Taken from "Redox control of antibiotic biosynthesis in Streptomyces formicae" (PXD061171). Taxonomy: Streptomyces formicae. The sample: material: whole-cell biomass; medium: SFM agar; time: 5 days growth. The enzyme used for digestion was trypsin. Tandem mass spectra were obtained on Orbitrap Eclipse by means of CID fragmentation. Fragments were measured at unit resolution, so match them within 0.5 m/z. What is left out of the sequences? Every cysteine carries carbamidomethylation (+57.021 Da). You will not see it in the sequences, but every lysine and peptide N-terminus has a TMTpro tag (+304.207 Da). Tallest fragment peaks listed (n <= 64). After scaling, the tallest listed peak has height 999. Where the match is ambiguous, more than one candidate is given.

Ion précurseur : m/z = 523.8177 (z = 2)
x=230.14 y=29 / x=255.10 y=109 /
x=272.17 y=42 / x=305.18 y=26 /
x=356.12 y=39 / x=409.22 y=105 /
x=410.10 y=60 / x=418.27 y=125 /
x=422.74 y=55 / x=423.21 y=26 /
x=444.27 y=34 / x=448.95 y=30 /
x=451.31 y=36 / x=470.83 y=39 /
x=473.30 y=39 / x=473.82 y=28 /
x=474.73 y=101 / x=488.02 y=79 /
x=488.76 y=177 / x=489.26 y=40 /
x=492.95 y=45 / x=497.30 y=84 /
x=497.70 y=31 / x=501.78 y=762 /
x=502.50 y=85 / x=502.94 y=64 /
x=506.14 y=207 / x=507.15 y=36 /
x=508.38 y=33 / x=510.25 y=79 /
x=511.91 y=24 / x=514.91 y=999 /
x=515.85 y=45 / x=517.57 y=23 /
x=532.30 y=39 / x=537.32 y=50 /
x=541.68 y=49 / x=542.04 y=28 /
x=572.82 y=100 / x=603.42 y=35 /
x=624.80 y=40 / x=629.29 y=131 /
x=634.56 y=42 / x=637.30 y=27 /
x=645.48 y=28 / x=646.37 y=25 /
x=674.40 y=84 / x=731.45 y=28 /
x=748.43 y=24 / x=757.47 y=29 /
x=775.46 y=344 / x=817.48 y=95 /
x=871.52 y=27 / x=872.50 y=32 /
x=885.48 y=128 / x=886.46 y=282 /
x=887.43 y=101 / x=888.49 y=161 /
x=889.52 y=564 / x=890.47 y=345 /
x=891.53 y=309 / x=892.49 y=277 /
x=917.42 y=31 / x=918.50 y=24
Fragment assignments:
| m/z | ion |
|---|---|
| 272.17 | y2 |
| 444.27 | y4 |
| 629.29 | y6 |
| 418.27 | b1 |
| 532.30 | b2 |
| 603.42 | b3 |
| 674.40 | b4 |
| 775.46 | b5 |
| 872.50 | b6 |
| 255.10 | y2-NH3 |
| 356.12 | y3-NH3 |
| 497.30 | y5-H2O |
| 757.47 | b5-H2O |
| 514.91 | p-H2O^2 |
Candidates, best first:
* LNAATPR, probability 0.99
Formula: C39[13C]7H80N12[15N]2O13
Calculated mass: 1045.6205 Da
Bond coverage: 6 of 6
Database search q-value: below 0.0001
Protein's organism: Streptomyces formicae
Measured neutral mass: 1045.621 Da
Residues whose order the peaks leave open: none